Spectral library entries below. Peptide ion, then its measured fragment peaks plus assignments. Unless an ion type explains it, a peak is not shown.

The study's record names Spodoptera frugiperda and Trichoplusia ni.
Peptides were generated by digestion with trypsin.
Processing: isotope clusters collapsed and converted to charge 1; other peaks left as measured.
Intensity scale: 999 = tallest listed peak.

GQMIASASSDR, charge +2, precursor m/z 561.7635
x:169.061 | abundance:188 | label:b2-NH3;
x:175.119 | abundance:86 | label:y1;
x:186.088 | abundance:475 | label:b2;
x:317.126 | abundance:218 | label:b3;
x:464.212 | abundance:49 | label:y4;
x:535.249 | abundance:95 | label:y5;
x:622.281 | abundance:418 | label:y6;
x:693.316 | abundance:999 | label:y7;
x:806.401 | abundance:492 | label:y8;
x:937.441 | abundance:581 | label:y9
Posterior probability: 0.99

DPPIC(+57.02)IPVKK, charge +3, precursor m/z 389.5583
x:129.103 | abundance:568 | label:y1-H2O;
x:130.086 | abundance:70 | label:y1-NH3;
x:133.043 | abundance:80 | label:imm(C(cam));
x:147.113 | abundance:214 | label:y1;
x:185.092 | abundance:913 | label:a2;
x:213.087 | abundance:148 | label:b2;
x:236.170 | abundance:45 | label:y4++;
x:275.206 | abundance:346 | label:y2;
x:325.224 | abundance:302 | label:int. PVK;
x:371.175 | abundance:433 | label:int. PIC(+57.02);
x:374.278 | abundance:44 | label:y3;
x:468.231 | abundance:154 | label:int. PPIC(+57.02);
x:471.330 | abundance:999 | label:y4;
x:584.414 | abundance:130 | label:y5;
x:744.444 | abundance:642 | label:y6;
x:857.528 | abundance:354 | label:y7;
x:954.583 | abundance:282 | label:y8
Posterior probability: 0.99

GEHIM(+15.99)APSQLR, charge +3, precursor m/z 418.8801
x:158.092 | abundance:425 | label:y1-NH3;
x:175.119 | abundance:933 | label:y1;
x:324.129 | abundance:300 | label:b3;
x:399.233 | abundance:130 | label:y3-NH3;
x:416.258 | abundance:148 | label:y3;
x:437.214 | abundance:158 | label:b4;
x:503.294 | abundance:709 | label:y4;
x:520.251 | abundance:392 | label:b5-CH4SO;
x:582.332 | abundance:198 | label:y5-H2O;
x:584.250 | abundance:272 | label:b5;
x:600.345 | abundance:999 | label:y5;
x:671.383 | abundance:108 | label:y6
Posterior probability: 0.99